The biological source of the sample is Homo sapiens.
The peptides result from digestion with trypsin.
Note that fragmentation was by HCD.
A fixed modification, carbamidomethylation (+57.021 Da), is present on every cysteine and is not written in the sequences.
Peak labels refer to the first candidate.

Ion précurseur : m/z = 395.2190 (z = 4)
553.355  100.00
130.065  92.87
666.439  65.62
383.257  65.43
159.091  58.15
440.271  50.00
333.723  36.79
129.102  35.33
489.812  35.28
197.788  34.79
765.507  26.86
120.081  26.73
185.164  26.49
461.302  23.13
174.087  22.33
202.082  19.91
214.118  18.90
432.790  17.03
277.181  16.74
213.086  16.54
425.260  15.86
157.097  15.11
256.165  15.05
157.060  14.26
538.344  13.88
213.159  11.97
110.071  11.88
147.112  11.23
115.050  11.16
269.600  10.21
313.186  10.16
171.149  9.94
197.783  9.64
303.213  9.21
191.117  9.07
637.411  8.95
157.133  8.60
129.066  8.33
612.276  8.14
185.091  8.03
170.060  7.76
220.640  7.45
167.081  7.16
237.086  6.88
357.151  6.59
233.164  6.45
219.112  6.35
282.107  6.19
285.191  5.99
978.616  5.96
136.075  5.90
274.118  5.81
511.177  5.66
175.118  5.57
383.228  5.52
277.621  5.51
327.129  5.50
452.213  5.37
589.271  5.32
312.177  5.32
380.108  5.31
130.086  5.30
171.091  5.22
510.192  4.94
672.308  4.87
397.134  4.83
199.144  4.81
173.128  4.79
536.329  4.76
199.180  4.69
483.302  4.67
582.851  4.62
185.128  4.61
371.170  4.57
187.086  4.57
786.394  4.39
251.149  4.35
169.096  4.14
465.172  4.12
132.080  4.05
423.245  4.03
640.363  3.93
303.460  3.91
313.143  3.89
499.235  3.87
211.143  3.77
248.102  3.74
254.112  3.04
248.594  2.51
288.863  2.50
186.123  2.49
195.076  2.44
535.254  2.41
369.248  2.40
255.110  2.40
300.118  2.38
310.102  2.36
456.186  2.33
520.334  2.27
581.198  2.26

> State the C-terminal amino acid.
K (lysine).

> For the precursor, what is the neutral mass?
With 1.00728 as the proton mass, (m/z − 1.00728) × 4 = 1576.847 Da.

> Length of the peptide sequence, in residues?
It has 14 residues.

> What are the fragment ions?
147.11 [y1 +K]; 303.21 [y2 +R]; 440.27 [y3 +H]; 220.64 [y3^2]; 553.36 [y4 +L]; 277.18 [y4^2]; 666.44 [y5 +I]; 333.72 [y5^2]; 765.51 [y6 +V]; 383.26 [y6^2]; 432.79 [y7^2 +V]; 288.86 [y7^3]; 461.30 [y8^2 +G]; 978.62 [y9 +G]; 489.81 [y9^2]; 582.85 [y10^2 +W]; 640.36 [y11^2 +D]; 202.08 [b2 +NS]; 129.10 [y1-H2O]; 130.09 [y1-NH3]; 423.25 [y3-NH3]; 536.33 [y4-NH3]; 282.11 [b3-NH3]; 397.13 [b4-NH3]; 174.09 [a2]; 115.05 [internal GG]; 157.10 [internal GV]; 167.08 [internal SP-H2O]; 171.15 [internal VV-CO]; 185.09 [internal SP]; 185.16 [internal VI-CO]; 199.14 [internal VV]; 213.09 [internal PD]; 213.16 [internal VI]; 214.12 [internal GGV]; 251.15 [internal LH]; 256.17 [internal GVV]; 300.12 [internal SPD]; 313.19 [internal GGVV]; 369.25 [internal GVVI]; 456.19 [internal PDWG]; 520.33 [internal ILHR]; 612.28 [internal PDWGGV]; 110.07 [imm H]; 159.09 [imm W]

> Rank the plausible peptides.
NSPDWGGVVILHRK, 99%

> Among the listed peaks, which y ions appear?
y1, y2, y3, y4, y5, y6, y7, y8, y9, y10 and y11.

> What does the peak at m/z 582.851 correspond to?
What appears at m/z 582.851 is y10^2, namely the last 10 residues (WGGVVILHRK), charge 2+.